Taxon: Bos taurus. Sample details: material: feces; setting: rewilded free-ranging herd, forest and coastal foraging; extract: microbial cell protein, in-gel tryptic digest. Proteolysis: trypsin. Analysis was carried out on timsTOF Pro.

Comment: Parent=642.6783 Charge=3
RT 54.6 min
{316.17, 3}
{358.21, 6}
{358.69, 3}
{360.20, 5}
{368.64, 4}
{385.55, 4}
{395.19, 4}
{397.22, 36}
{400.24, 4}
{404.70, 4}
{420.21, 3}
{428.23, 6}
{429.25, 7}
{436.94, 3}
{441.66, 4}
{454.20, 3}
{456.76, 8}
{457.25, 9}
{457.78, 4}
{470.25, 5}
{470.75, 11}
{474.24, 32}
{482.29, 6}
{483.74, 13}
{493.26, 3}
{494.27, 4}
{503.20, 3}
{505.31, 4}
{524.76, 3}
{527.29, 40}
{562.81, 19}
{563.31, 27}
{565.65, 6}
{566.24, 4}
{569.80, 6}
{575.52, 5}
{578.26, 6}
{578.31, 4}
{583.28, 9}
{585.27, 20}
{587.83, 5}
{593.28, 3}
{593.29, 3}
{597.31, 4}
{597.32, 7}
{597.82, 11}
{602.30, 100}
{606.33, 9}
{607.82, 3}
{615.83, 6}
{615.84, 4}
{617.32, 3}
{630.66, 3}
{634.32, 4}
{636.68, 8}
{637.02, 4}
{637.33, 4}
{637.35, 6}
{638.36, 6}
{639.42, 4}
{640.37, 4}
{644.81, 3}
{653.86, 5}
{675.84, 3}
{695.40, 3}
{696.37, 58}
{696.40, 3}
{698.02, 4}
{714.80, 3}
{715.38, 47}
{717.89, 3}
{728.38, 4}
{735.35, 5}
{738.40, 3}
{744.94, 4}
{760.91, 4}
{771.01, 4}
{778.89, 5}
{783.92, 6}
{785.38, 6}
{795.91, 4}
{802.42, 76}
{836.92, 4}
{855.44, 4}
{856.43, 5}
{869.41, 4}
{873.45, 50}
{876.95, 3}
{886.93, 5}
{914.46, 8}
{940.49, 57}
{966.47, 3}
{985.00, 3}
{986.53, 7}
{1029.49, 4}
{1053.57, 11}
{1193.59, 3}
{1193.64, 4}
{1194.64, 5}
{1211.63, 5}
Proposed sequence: ARPQ(+0.98)ELPFLASIQNQGR
Assignment confidence: fairly confident
Mods: deamidation on Q4
Elemental formula: C84H136N26O26
Monoisotopic mass: 1925.0119 Da
Precursor error: +0.6 ppm
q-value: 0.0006
Protein match: Azurocidin (AZU1, A0AAA9RU90)
Taxon: Bos taurus
Interpreted peaks: y5 at 602.30, y7 at 802.42, b6 at 696.37, b8 at 940.49, y8 at 873.45, y6 at 715.38, b9(2+) at 527.29, b7(2+) at 397.22, y4 at 474.24, y5-NH3 at 585.27, b10(2+) at 562.81, b9 at 1053.57, b8(2+) at 470.75, b5 at 583.28, b11(2+) at 606.33, precursor-H2O(3+) at 636.68, b11-H2O(2+) at 597.32, int PFLA at 429.25, y9 at 986.53, y7-NH3 at 785.38, y8-H2O(2+) at 428.23, b14(2+) at 783.92, b11-H2O isotope at 1194.64, b12-H2O(2+) at 653.86, b11 at 1211.63, y3 at 360.20, y8-NH3 at 856.43, b11-H2O at 1193.64, y13-NH3(2+) at 728.38, y8-H2O at 855.44, y11(2+) at 615.84, b13-H2O(2+) at 717.89